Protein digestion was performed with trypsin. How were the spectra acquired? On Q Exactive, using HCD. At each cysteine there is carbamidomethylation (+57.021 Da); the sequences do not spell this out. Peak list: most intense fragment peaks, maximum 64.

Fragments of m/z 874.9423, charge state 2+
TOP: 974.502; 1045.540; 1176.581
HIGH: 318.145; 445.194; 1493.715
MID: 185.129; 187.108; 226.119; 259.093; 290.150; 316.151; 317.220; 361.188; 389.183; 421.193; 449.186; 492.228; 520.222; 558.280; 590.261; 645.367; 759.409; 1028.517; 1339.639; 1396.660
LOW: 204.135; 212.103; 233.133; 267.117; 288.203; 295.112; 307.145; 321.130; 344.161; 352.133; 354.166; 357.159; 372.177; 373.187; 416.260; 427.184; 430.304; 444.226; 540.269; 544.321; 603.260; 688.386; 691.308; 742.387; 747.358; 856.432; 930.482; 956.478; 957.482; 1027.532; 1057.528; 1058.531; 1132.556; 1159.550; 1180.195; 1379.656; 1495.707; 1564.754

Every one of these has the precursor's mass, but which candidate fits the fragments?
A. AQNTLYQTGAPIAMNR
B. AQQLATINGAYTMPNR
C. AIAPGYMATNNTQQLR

Choose C, AIAPGYMATNNTQQLR. b and y ions matched: 2 for A, 0 for B and 14 for C.

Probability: 99%
Peak annotations:
| m/z | ion |
|---|---|
| 1045.54 | y9 |
| 974.50 | y8 |
| 1176.58 | y10 |
| 318.15 | internal PGY |
| 1493.72 | y13 |
| 1396.66 | y12 |
| 185.13 | b2 |
| 1339.64 | y11 |
| 759.41 | y6 |
| 520.22 | internal PGYMA |
| 645.37 | y5 |
| 449.19 | internal PGYM |
| 1028.52 | y9-NH3 |
| 389.18 | internal APGY |
| 226.12 | internal APG |
| 544.32 | y4 |
| 288.20 | y2 |
| 957.48 | y8-NH3 |
| 1027.53 | y9-H2O |
| 416.26 | y3 |
| 742.39 | y6-NH3 |
| 1564.75 | y14 |
| 747.36 | y13^2+ |
| 856.43 | y7-NH3 |
| 352.13 | internal GYM |
| 267.12 | internal YM-CO |
| 295.11 | internal YM |
| 1159.55 | y10-NH3 |